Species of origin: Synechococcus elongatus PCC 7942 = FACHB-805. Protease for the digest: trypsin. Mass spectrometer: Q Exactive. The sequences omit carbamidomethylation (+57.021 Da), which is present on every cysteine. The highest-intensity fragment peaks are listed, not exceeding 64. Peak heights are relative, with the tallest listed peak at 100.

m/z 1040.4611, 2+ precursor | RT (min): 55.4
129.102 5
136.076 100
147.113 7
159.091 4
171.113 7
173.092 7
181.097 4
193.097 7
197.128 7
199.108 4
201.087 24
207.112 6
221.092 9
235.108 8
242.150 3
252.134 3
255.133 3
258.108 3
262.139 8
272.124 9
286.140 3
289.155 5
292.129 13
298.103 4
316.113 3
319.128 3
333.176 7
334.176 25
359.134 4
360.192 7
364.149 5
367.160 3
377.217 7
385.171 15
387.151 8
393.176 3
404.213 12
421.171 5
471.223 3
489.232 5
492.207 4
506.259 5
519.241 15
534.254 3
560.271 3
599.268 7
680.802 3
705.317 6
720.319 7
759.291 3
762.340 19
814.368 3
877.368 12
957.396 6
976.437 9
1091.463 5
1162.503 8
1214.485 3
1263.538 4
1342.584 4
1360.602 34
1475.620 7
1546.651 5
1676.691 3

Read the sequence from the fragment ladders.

The precursor's neutral mass is 2078.908 Da, given m/z 1040.4611 and charge 2+.

Stepping through the y ions from the C-terminus, beginning from water plus a proton (19.018):
y1 147.113: +128.095 = K
y2 262.139: +115.026 = D
y3 333.176: +71.037 = A
y4 404.213: +71.037 = A
y5 519.241: +115.028 = D
y6 705.317: +186.076 = W
y7 762.340: +57.023 = G
y8 877.368: +115.028 = D
y9 976.437: +99.069 = V
y10 1091.463: +115.026 = D
y11 1162.503: +71.040 = A
y12 1263.538: +101.035 = T
y13 1360.602: +97.064 = P
y14 1475.620: +115.018 = D
y15 1546.651: +71.031 = A
From the last y ion to the intact peptide (MH+): 533.26 = a gap that this step does not resolve

b series | from N-terminus | start H+ (1.007):
b2 171.113: +170.106 = a gap that may be A + V, or G + L/I (this step gives no order)
b3 334.176: +163.063 = Y
b5 534.254: +200.078 = a gap that may be A + E (this step gives no order)
b(n) 720.319: +186.065 = a gap that may be W, or A + D, or E + G (this step gives no order)
b(n) 1676.691: +956.372 = a gap that this step does not resolve

That gives [gap 170.106]Y[gap 200.078]ADPTADVDGWDAADK; these steps do not settle the rest.

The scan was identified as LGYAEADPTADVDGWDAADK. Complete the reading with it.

The gap of 170.106 is LG, calculated 170.106.
The gap of 200.078 is AE, calculated 200.080.
The peptide's calculated mass is 2078.907 Da.

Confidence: 99%
Fragment matches:
129.102: y1-H2O
136.076: Y immonium
147.113: y1
159.091: W immonium
171.113: b2
173.092: internal TA
181.097: internal PT-H2O
193.097: internal GY-CO
199.108: internal PT
201.087: internal AE
207.112: internal YA-CO
221.092: internal GY
235.108: internal YA
258.108: internal DAA
262.139: y2
272.124: internal AEA
286.140: internal ADV
292.129: internal GYA
298.103: internal EAD-H2O
316.113: internal EAD
333.176: y3
334.176: b3
359.134: internal DGW
364.149: internal YAE
385.171: internal ADPT
387.151: internal AEAD
404.213: y4
421.171: internal GYAE
506.259: a5
519.241: y5
534.254: b5
599.268: internal PTADVD
680.802: y13++
705.317: y6
720.319: b7
762.340: y7
877.368: y8
976.437: y9
1091.463: y10
1162.503: y11
1263.538: y12
1342.584: y13-H2O
1360.602: y13
1475.620: y14
1546.651: y15
1676.691: b16